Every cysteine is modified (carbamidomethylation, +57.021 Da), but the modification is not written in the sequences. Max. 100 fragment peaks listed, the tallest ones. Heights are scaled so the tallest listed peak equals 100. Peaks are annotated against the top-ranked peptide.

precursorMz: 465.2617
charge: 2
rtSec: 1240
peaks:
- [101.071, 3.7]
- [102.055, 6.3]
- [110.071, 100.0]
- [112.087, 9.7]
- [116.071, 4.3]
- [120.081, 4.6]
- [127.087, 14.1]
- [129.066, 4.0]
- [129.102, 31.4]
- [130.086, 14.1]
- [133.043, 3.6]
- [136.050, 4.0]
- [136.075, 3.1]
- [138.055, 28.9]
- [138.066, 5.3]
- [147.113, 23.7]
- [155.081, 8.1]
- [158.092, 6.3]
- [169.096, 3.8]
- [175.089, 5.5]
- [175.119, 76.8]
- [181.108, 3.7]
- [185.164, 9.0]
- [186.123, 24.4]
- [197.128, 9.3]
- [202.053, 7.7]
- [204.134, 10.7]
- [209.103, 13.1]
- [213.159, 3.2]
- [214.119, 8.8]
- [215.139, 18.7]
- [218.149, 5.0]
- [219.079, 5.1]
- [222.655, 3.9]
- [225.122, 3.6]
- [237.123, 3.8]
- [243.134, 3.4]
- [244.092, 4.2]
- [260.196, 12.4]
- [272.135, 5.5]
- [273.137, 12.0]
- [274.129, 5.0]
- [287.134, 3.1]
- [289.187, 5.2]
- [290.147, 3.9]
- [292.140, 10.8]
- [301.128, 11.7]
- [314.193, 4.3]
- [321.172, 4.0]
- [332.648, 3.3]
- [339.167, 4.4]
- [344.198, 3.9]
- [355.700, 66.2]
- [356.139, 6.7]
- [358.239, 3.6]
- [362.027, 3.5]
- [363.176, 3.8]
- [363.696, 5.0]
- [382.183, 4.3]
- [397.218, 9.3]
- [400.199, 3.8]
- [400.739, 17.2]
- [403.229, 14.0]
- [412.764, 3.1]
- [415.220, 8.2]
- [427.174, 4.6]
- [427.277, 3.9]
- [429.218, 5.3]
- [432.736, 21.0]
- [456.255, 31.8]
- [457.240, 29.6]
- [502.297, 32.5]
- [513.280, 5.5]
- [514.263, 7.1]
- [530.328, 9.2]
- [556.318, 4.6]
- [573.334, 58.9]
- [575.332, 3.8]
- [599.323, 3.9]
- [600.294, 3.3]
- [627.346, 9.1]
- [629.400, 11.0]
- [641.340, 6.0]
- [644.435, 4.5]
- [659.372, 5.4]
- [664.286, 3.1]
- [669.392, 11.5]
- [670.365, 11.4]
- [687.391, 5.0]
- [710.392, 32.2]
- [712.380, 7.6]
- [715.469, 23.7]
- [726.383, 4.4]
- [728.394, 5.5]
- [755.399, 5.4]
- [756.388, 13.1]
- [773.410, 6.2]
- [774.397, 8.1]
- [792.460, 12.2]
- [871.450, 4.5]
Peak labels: y1 +K 147.11; y2 +A 218.15; y3 +A 289.19; y5 +LQ 530.33; y6 +V 629.40; y7 +Y 792.46; b2 +HY 301.13; b3 +V 400.20; b4 +L 513.28; b5 +Q 641.34; b5^2 321.17; b6 +A 712.38; y1-18 129.10; y1-17 130.09; b3-18 382.18; a2 273.14; p-18^2 456.26; Imm-Q 101.07; Imm-H 110.07; Imm-Y 136.08
Match: HYVLQAAK
Assignment confidence: near certain, 99%
PTMs: none | Calculated monoisotopic mass: 928.5131 Da | Error: -4.5 ppm | Bonds covered: 7 of 7 | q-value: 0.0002 | Protein: pyruvate dehydrogenase (acetyl-transferring) (AXG93_1112s1030, A0A176WAH0) | Taxon: Marchantia polymorpha | Measured neutral mass: 928.509 Da | Order taken from the database: none
Probable co-eluting peptide: RDELIER/2 at m/z 465.75, with y1 175.12; b2 272.14; b4 514.26; b5 627.35; y5 659.37; b6 756.39; y6 774.40

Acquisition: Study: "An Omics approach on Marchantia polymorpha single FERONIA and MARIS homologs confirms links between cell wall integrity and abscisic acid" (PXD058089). The sample derives from Marchantia polymorpha. Sample conditions: run type: fraction series; material: thallus with rhizoids; pooled conditions: Tak-1, Tak-2, Mpfer-1, Mpmri-1; extract: strong cation exchange fractionation; fraction: SCX fraction 8. Digestion was done with trypsin. Instrument = Q Exactive Plus; fragmentation = HCD.